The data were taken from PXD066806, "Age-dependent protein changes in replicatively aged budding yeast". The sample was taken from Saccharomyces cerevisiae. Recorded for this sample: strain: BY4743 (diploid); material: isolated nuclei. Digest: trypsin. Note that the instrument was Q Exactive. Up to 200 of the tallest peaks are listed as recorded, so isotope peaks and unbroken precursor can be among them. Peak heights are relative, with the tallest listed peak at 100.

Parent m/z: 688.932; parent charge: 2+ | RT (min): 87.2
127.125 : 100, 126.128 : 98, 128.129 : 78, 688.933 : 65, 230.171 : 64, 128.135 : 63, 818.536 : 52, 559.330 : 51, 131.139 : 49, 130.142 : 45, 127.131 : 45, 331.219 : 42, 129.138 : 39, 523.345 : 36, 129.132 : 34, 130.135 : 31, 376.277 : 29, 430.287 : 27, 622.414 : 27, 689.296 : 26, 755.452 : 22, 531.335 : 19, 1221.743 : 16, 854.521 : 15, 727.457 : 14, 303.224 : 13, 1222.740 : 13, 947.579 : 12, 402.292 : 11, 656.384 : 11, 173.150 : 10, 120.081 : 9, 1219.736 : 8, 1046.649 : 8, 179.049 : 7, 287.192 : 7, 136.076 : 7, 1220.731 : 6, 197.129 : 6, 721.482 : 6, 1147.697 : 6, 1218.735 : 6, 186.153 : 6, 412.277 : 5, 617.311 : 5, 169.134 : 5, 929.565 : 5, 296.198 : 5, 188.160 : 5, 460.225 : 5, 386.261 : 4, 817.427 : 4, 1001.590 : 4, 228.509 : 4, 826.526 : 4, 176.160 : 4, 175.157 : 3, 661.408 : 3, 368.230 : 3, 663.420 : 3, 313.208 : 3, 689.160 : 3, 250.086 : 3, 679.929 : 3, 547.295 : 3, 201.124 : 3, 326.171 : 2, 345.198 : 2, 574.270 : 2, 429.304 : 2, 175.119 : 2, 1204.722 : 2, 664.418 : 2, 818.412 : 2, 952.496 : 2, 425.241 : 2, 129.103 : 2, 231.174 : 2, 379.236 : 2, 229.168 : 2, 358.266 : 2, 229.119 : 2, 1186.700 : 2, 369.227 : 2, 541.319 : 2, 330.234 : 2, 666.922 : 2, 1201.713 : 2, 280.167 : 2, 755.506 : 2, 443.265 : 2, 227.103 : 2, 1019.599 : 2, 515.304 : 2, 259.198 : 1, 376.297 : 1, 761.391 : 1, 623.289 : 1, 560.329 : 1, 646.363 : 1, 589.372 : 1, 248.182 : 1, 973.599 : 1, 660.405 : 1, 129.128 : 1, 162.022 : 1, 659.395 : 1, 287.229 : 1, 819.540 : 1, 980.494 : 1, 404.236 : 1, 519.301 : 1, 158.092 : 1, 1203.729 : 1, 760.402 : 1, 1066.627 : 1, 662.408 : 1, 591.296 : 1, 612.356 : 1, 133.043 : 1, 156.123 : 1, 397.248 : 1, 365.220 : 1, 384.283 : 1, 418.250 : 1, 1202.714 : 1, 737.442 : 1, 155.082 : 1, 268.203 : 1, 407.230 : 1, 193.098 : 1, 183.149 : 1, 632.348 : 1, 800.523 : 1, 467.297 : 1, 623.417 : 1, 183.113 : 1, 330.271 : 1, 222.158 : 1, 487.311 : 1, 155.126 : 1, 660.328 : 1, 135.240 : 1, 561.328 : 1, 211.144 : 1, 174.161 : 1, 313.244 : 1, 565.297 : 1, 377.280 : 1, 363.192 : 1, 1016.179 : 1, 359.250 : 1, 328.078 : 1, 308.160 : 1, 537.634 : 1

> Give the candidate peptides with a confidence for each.
#1 (+229.16)-TVEPVVFK(+229.16) - 99%

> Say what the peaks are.
  120.081 imm F
  126.128 tag reporter
  127.125 tag reporter
  127.131 tag reporter
  128.129 tag reporter
  128.135 tag reporter
  129.128 tag reporter
  129.132 tag reporter
  129.138 tag reporter
  130.135 tag reporter
  130.142 tag reporter
  131.139 tag reporter
  169.134 int(PV-CO)
  197.129 int(PV)
  201.124 int(VE-CO)
  227.103 int(EP)
  229.119 int(VE)
  230.171 intact tag
  231.174 intact tag M+1
  296.198 int(PVV)
  303.224 a1
  308.160 int(VEP-H2O)
  326.171 int(VEP)
  331.219 b1
  358.266 y1-H2O
  359.250 y1-NH3
  376.277 y1
  377.280 y1 M+1
  402.292 a2
  412.277 b2-H2O
  425.241 int(VEPV)
  430.287 b2
  443.265 int(PVVF)
  523.345 y2
  531.335 a3
  541.319 b3-H2O
  559.330 b3
  560.329 b3 M+1
  561.328 b3 M+2
  622.414 y3
  623.417 y3 M+1
  656.384 b4
  679.929 p-H2O++
  688.933 p++
  721.482 y4
  727.457 a5
  737.442 b5-H2O
  755.452 b5
  818.536 y5
  819.540 y5 M+1
  826.526 a6
  854.521 b6
  929.565 y6-H2O
  947.579 y6
  973.599 a7
  1001.590 b7
  1046.649 y7

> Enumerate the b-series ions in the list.
b1, b2, b3, b4, b5, b6 and b7.

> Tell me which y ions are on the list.
y1, y2, y3, y4, y5, y6 and y7.

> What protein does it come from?
Eukaryotic translation initiation factor 3 subunit A (RPG1, P38249), residues 47 to 54.